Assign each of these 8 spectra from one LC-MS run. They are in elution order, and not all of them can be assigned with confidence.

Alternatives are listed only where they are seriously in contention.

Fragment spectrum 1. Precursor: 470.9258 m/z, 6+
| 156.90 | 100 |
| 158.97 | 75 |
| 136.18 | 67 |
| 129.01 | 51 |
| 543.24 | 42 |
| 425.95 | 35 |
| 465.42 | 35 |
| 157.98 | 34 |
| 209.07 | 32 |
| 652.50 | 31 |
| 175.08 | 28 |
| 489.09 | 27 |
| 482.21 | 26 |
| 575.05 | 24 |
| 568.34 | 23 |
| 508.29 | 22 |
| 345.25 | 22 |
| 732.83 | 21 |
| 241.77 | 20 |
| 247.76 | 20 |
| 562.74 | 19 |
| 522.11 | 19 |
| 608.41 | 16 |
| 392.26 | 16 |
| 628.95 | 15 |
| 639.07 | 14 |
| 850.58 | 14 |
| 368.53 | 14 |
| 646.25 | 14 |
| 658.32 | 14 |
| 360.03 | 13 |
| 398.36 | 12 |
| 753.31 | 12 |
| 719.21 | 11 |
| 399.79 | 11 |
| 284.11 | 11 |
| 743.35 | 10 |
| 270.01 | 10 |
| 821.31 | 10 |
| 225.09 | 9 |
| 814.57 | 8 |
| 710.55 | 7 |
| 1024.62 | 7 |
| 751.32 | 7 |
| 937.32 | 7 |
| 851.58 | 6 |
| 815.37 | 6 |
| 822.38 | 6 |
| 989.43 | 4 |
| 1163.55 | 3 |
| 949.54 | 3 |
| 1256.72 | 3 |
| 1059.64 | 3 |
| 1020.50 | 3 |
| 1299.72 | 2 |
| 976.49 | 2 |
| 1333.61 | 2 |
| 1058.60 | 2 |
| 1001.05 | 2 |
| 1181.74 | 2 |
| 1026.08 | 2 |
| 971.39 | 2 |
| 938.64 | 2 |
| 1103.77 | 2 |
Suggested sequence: AHSAQIAKPIRPGHYPASSPTAVHAVR at M+1 (confident)
Modifications: none
Calculated monoisotopic mass: 2818.5103 Da
Neutral mass: 2819.511 Da (M+1 peak)
Fragment annotation: Imm-Y (136.18), y8 2+ (425.95), b2 (209.07), y6 (652.50), y1 (175.08), b14 3+ (489.09), y4 (482.21), y3 (345.25), b14 2+ (732.83), y4 2+ (241.77), b6 (608.41), y8 (850.58), y7 (753.31), b15 2+ (814.57), y10 (1024.62), y8 isotope (851.58), y22 2+ (1163.55), y18-H2O 2+ (949.54), b19-H2O 2+ (976.49)

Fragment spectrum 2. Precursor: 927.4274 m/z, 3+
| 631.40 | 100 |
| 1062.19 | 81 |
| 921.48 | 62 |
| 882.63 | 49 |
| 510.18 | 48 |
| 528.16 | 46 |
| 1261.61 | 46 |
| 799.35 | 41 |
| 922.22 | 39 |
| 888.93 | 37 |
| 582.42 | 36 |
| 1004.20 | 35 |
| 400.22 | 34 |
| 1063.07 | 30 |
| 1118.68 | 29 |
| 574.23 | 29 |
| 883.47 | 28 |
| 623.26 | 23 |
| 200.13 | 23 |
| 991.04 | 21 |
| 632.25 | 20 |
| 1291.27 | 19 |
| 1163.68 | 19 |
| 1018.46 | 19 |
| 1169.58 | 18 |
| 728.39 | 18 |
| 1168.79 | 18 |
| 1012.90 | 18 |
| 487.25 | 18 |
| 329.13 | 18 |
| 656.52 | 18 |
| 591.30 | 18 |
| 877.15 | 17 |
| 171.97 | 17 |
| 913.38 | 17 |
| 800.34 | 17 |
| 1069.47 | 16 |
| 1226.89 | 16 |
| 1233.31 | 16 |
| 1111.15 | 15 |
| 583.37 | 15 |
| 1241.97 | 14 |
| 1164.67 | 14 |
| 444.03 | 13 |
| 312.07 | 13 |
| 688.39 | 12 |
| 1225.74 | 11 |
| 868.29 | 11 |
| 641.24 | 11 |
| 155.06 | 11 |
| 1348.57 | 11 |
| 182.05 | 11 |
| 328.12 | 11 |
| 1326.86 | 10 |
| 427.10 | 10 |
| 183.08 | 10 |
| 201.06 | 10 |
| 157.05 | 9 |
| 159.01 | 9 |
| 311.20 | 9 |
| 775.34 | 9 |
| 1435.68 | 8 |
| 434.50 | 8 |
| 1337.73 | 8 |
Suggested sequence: QAEDTISNASSQLSSPPTS[+79.9663]PQSSPRK (probable)
Modifications: phosphorylation on S19
Calculated monoisotopic mass: 2779.2662 Da
Precursor mass error: -2.1 ppm
Neutral mass: 2779.260 Da
Fragment annotation: y11 2+ (631.40), y20 2+ (1062.19), p-H2O 3+ (921.48), y16 2+ (882.63), b5-NH3 (528.16), y11 (1261.61), y7 (799.35), y11-H3PO4 2+ (582.42), y3 (400.22), y21 2+ (1118.68), y5 (574.23), b2 (200.13), b20-H3PO4 2+ (991.04), y24 2+ (1291.27), y11-H3PO4 (1163.68), y19 2+ (1018.46), y4 (487.25), b3 (329.13), y17-H3PO4 2+ (877.15), a2 (171.97), b9-NH3 (913.38), y7 isotope (800.34), y21-H3PO4 2+ (1069.47), y23 2+ (1226.89), b4 (444.03), b3-NH3 (312.07), y8-H3PO4 (868.29), b6-NH3 or y18 3+ (641.24), y12 (1348.57), b2-H2O (182.05), y25 2+ (1326.86), b4-NH3 (427.10), b3-H2O (311.20), y14 2+ (775.34), y13 (1435.68), y13-H3PO4 (1337.73)

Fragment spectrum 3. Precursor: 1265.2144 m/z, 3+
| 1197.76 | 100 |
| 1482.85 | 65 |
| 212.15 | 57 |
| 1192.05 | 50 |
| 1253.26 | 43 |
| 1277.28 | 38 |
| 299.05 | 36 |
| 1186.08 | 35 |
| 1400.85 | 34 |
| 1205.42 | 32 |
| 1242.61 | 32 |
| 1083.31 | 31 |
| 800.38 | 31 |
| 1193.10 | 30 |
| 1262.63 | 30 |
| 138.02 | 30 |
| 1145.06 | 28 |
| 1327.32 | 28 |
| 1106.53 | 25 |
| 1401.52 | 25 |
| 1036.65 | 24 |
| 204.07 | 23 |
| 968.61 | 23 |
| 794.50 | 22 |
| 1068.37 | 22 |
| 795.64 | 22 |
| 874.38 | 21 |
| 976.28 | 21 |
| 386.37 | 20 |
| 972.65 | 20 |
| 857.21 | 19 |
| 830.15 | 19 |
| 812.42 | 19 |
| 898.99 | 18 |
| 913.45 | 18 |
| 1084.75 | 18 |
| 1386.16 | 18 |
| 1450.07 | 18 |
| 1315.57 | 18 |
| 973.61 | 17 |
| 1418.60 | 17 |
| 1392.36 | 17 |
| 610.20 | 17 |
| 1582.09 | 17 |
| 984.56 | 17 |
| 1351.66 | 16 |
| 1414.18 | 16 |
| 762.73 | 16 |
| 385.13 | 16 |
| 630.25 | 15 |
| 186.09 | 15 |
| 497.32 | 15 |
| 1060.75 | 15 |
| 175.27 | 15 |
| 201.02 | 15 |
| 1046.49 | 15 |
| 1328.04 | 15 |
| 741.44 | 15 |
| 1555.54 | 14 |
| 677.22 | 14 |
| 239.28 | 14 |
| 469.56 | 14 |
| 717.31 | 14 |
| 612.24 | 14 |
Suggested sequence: SDPNSESLYFEDEDGFQELSENGNSKDENIQQK at M+1 (probable)
Modifications: none
Calculated monoisotopic mass: 3791.6194 Da
Neutral mass: 3792.621 Da (M+1 peak)
Fragment annotation: y31 3+ (1197.76), y24 2+ (1400.85), y21 2+ (1205.42), y11-H2O (1242.61), y19 2+ (1083.31), y22 2+ (1262.63), y2 2+ (138.02), y23 2+ (1327.32), b18-H2O 2+ (1036.65), y7 (874.38), b8 (830.15), b8-H2O (812.42), b28 2+ or y27 2+ (1582.09), y8-H2O (984.56), y3-H2O (385.13), b6 or y5 (630.25), b9 2+ (497.32), y6-H2O (741.44), b7 (717.31), b6-H2O or y5-H2O (612.24)

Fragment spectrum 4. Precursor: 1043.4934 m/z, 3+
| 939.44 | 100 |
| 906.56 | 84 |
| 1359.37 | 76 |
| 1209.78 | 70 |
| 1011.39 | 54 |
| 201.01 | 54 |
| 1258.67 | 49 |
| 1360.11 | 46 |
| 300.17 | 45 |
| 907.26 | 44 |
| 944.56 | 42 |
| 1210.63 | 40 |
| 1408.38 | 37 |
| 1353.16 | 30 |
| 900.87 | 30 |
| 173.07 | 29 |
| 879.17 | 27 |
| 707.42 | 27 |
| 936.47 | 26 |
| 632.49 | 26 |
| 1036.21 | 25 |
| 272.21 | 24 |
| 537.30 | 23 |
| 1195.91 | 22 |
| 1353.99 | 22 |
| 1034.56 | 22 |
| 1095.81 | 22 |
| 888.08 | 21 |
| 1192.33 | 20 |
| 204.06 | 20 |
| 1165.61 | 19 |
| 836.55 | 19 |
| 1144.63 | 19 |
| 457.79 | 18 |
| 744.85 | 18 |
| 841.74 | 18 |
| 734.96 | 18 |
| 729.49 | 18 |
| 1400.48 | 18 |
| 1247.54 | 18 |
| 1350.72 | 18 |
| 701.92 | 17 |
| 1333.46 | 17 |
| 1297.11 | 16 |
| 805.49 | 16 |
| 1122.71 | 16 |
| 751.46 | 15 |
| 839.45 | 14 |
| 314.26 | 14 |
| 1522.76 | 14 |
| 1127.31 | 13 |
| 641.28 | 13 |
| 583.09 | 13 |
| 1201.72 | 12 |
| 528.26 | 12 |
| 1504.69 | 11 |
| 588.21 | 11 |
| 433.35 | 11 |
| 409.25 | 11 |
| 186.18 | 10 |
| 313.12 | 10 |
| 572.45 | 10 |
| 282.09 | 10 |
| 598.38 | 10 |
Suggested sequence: SLLPSDPMPSKNIS[+79.9663]LSSEEEAEGLAGHPR (possible); or SLLPSDPMPSKNISLS[+79.9663]SEEEAEGLAGHPR (unlikely); or SLLPSDPMPSKNISLSS[+79.9663]EEEAEGLAGHPR (unlikely); or SLLPSDPMPS[+79.9663]KNISLSSEEEAEGLAGHPR (unlikely)
The doubt is over which residue is modified.
Neutral mass: 3127.458 Da
Fragment annotation for the leading candidate: y26 3+ or y18-H3PO4 2+ (939.44), y26-H3PO4 3+ or y25 3+ (906.56), y23-H3PO4 2+ or y22 2+ (1209.78), b2 (201.01), y23 2+ (1258.67), y25 2+ (1360.11), y9 (907.26), y26 2+ (1408.38), a2 (173.07), y7 (707.42), y2 (272.21), y5 (537.30), y20 2+ or y21-H3PO4 2+ (1095.81), y11 (1165.61), y8 (836.55), y21 2+ (1144.63), y14 2+ (734.96), b24-H3PO4 2+ (1247.54), y25-H2O 2+ (1350.72), y23 3+ (839.45), b3 (314.26), y15 3+ (528.26), y3 (409.25)

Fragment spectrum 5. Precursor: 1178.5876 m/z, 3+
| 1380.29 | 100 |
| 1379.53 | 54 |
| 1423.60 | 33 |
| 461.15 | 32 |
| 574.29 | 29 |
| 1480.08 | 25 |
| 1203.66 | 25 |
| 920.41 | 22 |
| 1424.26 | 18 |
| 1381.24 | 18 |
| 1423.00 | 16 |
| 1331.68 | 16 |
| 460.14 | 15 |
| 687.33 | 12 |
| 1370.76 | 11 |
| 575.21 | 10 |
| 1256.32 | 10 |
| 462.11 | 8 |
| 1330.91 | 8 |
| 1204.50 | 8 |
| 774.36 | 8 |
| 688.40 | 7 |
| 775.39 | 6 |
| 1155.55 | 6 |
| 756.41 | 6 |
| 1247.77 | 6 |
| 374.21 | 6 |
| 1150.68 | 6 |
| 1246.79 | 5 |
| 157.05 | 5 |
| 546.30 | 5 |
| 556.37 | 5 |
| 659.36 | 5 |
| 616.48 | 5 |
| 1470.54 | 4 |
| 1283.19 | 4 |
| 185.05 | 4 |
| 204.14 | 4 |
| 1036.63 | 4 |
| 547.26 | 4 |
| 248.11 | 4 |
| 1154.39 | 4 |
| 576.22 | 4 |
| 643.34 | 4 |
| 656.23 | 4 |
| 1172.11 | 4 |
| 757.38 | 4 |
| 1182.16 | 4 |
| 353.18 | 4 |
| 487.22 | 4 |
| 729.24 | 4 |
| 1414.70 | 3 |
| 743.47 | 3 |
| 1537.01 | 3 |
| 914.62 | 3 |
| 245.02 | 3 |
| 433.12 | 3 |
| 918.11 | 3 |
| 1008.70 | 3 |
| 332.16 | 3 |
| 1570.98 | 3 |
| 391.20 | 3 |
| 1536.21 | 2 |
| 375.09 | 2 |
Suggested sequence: SPFEIISPPASPPEMTGQ[+0.9840]RVPSAPGQESPVPDTK at M+2 (possible); or SPFEIISPPASPPEMTGQRVPSAPGQ[+0.9840]ESPVPDTK at M+2 (possible)
Neutral mass: 3532.741 Da (M+2 peak)
Fragment annotation for the leading candidate: y27 2+ (1379.53), y28 2+ (1423.60), b4 (461.15), b5 (574.29), y29 2+ (1480.08), y23 2+ (1203.66), y27 3+ (920.41), y4 (460.14), b6 (687.33), y27-H2O 2+ (1370.76), b5 isotope (575.21), b4 isotope (462.11), b26 2+ or y26 2+ (1330.91), b7 (774.36), b6 isotope (688.40), y22 2+ (1155.55), b7-H2O (756.41), a2 (157.05), a5 (546.30), a6 (659.36), b2 (185.05), y2 (248.11), y6 (656.23), b7-H2O isotope (757.38), y7 (743.47), a4 (433.12), b3 (332.16), y30 2+ (1536.21)

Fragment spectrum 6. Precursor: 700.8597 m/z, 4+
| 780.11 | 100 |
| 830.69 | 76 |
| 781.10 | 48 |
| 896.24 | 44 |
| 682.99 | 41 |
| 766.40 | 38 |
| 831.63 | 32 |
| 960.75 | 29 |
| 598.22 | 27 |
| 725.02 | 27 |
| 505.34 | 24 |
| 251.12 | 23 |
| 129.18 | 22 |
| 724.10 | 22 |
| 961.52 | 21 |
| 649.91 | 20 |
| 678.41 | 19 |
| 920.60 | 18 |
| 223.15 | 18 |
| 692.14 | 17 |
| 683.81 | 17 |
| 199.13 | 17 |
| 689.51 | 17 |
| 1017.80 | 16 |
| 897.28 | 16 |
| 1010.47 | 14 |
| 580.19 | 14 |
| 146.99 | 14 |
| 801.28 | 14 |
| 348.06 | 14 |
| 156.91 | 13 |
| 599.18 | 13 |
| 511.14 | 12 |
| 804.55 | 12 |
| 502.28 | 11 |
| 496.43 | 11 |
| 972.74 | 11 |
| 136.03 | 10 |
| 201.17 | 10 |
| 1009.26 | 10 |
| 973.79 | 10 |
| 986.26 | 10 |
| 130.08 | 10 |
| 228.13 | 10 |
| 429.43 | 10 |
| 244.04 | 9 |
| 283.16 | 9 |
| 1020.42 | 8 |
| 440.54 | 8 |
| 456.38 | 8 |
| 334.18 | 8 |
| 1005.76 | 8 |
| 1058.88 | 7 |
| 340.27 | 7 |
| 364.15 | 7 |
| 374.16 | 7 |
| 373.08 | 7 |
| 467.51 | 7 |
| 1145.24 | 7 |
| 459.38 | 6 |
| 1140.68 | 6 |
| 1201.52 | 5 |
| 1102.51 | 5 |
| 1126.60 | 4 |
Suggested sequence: HLMESPANEMTPTRFAEIIEKNLK at M+1 (confident)
Modifications: none
Calculated monoisotopic mass: 2798.4095 Da
Neutral mass: 2799.410 Da (M+1 peak)
Fragment annotation: y13 2+ (780.11), y14 2+ (830.69), y15 2+ (896.24), b7 (766.40), y16 2+ (960.75), b5 (598.22), b9 2+ (505.34), b2 (251.12), y1-H2O (129.18), a2 (223.15), y17 2+ (1017.80), b5-H2O (580.19), y1 (146.99), b6 2+ (348.06), b5 isotope (599.18), b4 (511.14), y4 (502.28), y7 2+ (429.43), b8 2+ (440.54), b3-H2O (364.15), y3 (374.16), y6 2+ (373.08), y20 2+ (1145.24)

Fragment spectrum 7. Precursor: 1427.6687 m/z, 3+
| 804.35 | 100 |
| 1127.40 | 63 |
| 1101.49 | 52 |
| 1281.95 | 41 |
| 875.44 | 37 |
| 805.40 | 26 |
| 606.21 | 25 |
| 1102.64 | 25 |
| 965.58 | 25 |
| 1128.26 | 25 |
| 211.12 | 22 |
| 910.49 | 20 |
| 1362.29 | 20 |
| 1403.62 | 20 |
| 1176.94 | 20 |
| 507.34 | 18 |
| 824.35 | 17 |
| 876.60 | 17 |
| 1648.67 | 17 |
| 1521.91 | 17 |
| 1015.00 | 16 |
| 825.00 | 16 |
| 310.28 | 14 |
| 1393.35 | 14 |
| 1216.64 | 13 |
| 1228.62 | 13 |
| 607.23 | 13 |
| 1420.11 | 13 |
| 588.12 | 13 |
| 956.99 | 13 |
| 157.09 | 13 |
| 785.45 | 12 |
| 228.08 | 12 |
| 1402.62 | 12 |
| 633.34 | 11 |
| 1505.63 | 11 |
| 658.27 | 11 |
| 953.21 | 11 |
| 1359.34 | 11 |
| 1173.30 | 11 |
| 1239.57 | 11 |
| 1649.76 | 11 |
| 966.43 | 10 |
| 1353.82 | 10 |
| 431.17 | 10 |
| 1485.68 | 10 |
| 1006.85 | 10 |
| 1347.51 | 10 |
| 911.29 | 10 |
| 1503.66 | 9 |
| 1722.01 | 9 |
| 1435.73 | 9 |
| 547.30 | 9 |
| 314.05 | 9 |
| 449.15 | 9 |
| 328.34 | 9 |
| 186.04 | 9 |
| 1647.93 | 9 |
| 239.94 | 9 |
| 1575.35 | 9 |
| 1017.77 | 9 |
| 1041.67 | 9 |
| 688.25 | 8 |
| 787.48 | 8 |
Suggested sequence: NLMGSSIGYHTSVSSPTPLVPDTYEPDGYNPEAPSITSSGR (probable)
Modifications: none
Calculated monoisotopic mass: 4279.9856 Da
Precursor mass error: -0.3 ppm
Neutral mass: 4279.984 Da
Fragment annotation: y8 (804.35), y21 2+ (1127.40), y11 (1101.49), y24 2+ (1281.95), y9 (875.44), y8 isotope (805.40), y11 isotope (1102.64), b19 2+ (965.58), b2-NH3 (211.12), y22 2+ (1176.94), y5 (507.34), y16 2+ (824.35), y9 isotope (876.60), b20 2+ (1015.00), y1-H2O (157.09), b2 (228.08), b13 (1347.51), b15-H2O (1503.66), y14 (1435.73), y16 (1647.93)

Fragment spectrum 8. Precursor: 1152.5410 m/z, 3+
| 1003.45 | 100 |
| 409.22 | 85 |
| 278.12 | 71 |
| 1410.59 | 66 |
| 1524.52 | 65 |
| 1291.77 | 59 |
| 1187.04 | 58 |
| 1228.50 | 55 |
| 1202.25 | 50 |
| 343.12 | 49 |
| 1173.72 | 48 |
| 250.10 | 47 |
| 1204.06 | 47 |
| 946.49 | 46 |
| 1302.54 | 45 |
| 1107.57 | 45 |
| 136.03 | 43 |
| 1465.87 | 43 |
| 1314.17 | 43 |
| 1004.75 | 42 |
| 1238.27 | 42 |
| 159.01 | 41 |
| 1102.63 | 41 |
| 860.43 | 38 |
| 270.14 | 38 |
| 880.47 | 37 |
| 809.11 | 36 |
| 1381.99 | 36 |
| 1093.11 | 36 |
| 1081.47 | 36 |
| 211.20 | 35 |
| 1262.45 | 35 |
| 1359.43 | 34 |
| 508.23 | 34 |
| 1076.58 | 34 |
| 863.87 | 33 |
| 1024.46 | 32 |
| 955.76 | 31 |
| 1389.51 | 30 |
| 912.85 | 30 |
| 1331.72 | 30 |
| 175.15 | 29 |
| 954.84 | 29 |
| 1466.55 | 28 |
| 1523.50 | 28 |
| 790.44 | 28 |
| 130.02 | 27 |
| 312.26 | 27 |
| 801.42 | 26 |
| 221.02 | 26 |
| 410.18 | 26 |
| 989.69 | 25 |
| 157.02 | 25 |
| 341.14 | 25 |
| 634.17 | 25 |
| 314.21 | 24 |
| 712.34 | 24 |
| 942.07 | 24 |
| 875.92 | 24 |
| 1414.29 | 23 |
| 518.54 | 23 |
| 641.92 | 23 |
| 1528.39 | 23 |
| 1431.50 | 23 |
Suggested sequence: NYMVQTEDQYGFIHEALLEAVGCGNTEVPAR at M+1 (confident)
Modifications: none
Calculated monoisotopic mass: 3453.5969 Da
Neutral mass: 3454.601 Da (M+1 peak)
Fragment annotation: y10 (1003.45), b3 (409.22), b2 (278.12), y26 2+ (1410.59), y3 (343.12), y12 or y22 2+ (1173.72), a2 (250.10), y9 (946.49), y13 (1302.54), Imm-Y (136.03), y11 (1102.63), y25 2+ (1359.43), b4 (508.23), b14 2+ or y24 3+ (863.87), y1 (175.15), b16-H2O 2+ (954.84), b3 isotope (410.18), y1-H2O (157.02)

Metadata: The analysed material came from Mus musculus. Brain subcellular fractionation gave CHAPS-solubilised synaptic membranes; co-IP used anti-CTNND2 or IgG cross-linked to protein G magnetic beads; on-bead trypsin/LysC digestion; C18 StageTip desalting; LC-MS/MS on an Orbitrap Fusion. Sample conditions: strain: Swiss; material: brain synaptic membrane fraction; time: postnatal day 15. Protease used: trypsin. Setup: Orbitrap Fusion, HCD. MS2 resolution: low (0.5 m/z tolerance).